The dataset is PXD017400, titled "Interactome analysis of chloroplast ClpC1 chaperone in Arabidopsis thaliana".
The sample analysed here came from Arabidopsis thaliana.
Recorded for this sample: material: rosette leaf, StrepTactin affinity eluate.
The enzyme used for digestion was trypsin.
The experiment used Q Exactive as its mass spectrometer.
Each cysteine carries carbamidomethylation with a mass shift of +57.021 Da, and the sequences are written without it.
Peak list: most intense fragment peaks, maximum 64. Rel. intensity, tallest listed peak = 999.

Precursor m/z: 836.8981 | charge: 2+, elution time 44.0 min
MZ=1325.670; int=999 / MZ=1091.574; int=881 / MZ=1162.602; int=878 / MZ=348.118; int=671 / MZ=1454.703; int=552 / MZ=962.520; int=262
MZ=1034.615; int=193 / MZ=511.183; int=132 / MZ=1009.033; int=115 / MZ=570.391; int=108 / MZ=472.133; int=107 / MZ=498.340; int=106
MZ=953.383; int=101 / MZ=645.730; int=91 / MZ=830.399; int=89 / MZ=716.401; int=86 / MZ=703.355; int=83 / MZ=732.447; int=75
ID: M[+15.9949]AEYAEELW[+31.9898]ELLK
Confidence in the match: 0.85
Close rivals: another sequence or form, probability 0.15
PTMs: oxidation on M1 and dioxidation on W9
Chemical formula: C75H113N15O26S
Theoretical neutral mass: 1671.7702 Da
Precursor error: +6.8 ppm
Cleavages seen: 6 of 12
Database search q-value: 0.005
Observed mass: 1671.782 Da
Annotated peaks:
348.118,b3
511.183,b4
703.355,y5-NH3
953.383,b8
962.520,y7
1091.574,y8
1162.602,y9
1325.670,y10
1454.703,y11